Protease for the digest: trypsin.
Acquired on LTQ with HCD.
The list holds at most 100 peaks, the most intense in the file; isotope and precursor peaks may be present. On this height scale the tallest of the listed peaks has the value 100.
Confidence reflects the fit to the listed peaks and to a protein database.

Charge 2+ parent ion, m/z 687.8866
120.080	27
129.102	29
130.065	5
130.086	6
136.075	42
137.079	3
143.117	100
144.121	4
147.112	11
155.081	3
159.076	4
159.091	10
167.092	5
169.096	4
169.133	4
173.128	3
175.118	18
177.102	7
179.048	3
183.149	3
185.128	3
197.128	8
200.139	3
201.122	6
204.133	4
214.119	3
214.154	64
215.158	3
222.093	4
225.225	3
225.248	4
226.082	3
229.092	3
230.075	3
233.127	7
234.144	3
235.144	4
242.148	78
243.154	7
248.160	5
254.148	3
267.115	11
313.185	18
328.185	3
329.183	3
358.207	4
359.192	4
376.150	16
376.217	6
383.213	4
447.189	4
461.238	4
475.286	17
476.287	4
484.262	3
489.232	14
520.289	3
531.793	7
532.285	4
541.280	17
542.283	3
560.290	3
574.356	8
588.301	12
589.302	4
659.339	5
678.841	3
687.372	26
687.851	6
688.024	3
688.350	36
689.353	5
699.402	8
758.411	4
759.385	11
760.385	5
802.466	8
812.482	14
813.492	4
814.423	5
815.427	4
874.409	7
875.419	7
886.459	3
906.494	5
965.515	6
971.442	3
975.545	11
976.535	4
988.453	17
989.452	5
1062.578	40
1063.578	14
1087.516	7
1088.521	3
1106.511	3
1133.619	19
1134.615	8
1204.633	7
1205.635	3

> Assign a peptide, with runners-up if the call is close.
(+57.02)-IAAPYDLVVQTK (confidence 85%)

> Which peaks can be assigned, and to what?
129.102 = y1-H2O, 130.086 = y1-NH3, 136.075 = immonium Y, 137.079 = immonium Y isotope, 143.117 = a1, 144.121 = a1 isotope, 147.112 = y1, 169.096 = int(AP), 214.154 = a2, 215.158 = a2 isotope, 242.148 = b2, 243.154 = b2 isotope, 248.160 = y2, 313.185 = b3, 328.185 = int(DLV), 329.183 = int(VQT), 358.207 = y3-H2O, 359.192 = y3-NH3, 376.150 = int(PYD), 376.217 = y3, 447.189 = int(APYD), 475.286 = y4, 476.287 = y4 isotope, 489.232 = int(PYDL), 531.793 = y9++, 574.356 = y5, 588.301 = int(PYDLV), 589.302 = int(PYDLV) isotope, 687.372 = int(PYDLVV), 802.466 = y7, 965.515 = y8, 1062.578 = y9, 1063.578 = y9 isotope, 1133.619 = y10, 1134.615 = y10 isotope

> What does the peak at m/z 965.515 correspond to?
At m/z 965.515 the ion is y8, which denotes the last 8 residues (YDLVVQTK), charge 1+.

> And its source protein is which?
Pyridoxal 5'-phosphate synthase subunit PDX1.1 (PDX11, O80448), residues 206 to 217 (not unique: other genes encoding it, 1).